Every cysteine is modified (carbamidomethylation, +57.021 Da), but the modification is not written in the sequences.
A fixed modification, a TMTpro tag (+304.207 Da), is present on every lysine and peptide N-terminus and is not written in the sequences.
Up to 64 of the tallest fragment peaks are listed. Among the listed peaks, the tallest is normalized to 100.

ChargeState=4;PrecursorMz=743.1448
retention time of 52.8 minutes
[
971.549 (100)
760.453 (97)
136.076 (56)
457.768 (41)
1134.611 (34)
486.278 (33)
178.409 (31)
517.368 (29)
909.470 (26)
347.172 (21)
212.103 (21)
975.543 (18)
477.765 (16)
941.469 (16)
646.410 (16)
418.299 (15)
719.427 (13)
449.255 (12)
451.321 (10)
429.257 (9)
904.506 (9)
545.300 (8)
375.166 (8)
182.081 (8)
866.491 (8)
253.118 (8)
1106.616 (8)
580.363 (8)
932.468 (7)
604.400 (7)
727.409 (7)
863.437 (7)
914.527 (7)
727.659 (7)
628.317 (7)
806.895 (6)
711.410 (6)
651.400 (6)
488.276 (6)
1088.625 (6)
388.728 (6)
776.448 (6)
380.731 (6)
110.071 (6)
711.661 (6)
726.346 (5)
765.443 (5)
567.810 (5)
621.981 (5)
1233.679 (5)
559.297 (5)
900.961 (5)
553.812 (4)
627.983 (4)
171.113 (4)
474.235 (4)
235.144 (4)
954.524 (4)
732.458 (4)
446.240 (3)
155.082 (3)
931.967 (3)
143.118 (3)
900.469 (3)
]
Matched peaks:
y1 +K	451.321
y2 +E	580.363
y3 +A	651.400
y4 +N	765.443
y5 +T	866.491
y13²⁺	941.469
y13³⁺	627.983
b1 +L	418.299
b2 +V	517.368
b3 +S	604.400
b4 +D	719.427
b5 +G	776.448
b6 +Q	904.506
b7 +A	975.543
b8 +L	1088.625
b14²⁺	931.967
y13-CH4SO²⁺	909.470
y13-H2O²⁺	932.468
immonium H	110.071
y13³⁺ isotope	628.317
Peptide candidates:
1. LVSDGQALPEM[+15.9949]EIHLQTNAEK + a sodium ion in place of a proton (+21.982 Da) (site open): probable, 85%
Species: Homo sapiens

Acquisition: This one is from Homo sapiens. The protein sample was treated with trypsin for digestion. MS instrument: Orbitrap Fusion Lumos | fragmentation: HCD.